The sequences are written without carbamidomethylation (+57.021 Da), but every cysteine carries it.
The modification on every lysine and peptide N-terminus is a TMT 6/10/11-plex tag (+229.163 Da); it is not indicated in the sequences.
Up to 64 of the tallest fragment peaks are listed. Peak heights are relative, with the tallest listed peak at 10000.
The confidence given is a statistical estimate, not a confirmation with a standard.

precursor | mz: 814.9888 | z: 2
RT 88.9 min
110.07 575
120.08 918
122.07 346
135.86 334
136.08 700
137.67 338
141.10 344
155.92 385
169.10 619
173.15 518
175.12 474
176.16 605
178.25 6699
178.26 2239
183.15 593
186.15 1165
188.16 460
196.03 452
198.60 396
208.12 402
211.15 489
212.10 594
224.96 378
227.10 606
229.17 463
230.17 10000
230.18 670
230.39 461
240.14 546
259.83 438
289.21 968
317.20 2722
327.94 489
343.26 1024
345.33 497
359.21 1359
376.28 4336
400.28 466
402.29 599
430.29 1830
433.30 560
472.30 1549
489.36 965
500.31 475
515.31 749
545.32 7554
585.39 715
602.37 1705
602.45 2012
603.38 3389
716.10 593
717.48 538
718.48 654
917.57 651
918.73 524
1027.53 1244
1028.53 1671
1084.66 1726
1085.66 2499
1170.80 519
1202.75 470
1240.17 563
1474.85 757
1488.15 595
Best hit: SIDPAAQDLIK 99%
Mods: only the fixed ones
Elemental formula: C67[13C]8H127N15[15N]2O22
Theoretical neutral mass: 1627.9551 Da
Mass error: +4.9 ppm
Backbone bonds with an ion: 7 of 10
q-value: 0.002
From protein: Carbon monoxide dehydrogenase (Dhaf_0882, B8FX59)
Position in protein: 6-16
Residues the ladder does not order: P4-Q7
What each peak is:
230.17 → cleaved tag
240.14 → int. PAA
289.21 → a1
317.20 → b1
376.28 → y1
402.29 → a2
430.29 → b2
489.36 → y2
545.32 → b3
602.45 → y3
717.48 → y4
1027.53 → b8
1084.66 → y8

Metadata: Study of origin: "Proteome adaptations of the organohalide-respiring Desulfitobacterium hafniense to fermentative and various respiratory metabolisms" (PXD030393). Sample species: Desulfitobacterium hafniense DCB-2. Sample details: strain: DCB-2; material: cells; extract: OFF-Gel peptide fraction; fraction: 01. Enzyme: trypsin. Acquisition: HCD on Orbitrap Fusion Lumos.